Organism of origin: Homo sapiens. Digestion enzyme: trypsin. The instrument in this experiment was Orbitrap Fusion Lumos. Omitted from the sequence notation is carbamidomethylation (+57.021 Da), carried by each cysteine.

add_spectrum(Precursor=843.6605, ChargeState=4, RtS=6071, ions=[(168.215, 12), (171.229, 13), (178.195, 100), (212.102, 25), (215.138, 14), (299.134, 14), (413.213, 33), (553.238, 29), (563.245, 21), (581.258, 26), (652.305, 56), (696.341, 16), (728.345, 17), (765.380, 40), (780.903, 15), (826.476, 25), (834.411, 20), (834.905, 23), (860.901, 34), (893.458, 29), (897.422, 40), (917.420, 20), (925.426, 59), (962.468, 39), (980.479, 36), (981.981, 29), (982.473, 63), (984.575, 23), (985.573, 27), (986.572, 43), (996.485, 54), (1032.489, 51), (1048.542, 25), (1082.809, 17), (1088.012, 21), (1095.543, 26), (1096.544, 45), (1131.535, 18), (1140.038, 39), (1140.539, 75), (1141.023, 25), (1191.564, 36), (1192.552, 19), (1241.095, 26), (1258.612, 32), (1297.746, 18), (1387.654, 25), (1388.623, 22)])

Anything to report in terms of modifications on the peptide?
None to report.

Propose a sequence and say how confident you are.
* SEHQAVLQSLSQTIECLQQGGHEEGLVHEK (confident)

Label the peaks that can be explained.
413.213 y3, 1191.564 y11, 780.903 y14++, 860.901 y15++, 925.426 y16++, 981.981 y17++, 1032.489 y18++, 1096.544 y19++, 1140.038 y20++, 1095.543 y29+++, 553.238 b5, 652.305 b6, 765.380 b7, 893.458 b8, 980.479 b9, 897.422 b24+++, 1088.012 y19-NH3++, 1131.535 y20-NH3++, 962.468 b9-H2O, 696.341 b13-H2O++, 215.138 int(TI), 1140.539 y20++ isotope
Probably mixed in: NPSEYVVCFLGGSEK, 2+, precursor 843.39. Ions: 212.102 b2, 299.134 b3, 996.485 y9, 1258.612 y11, 1387.654 y12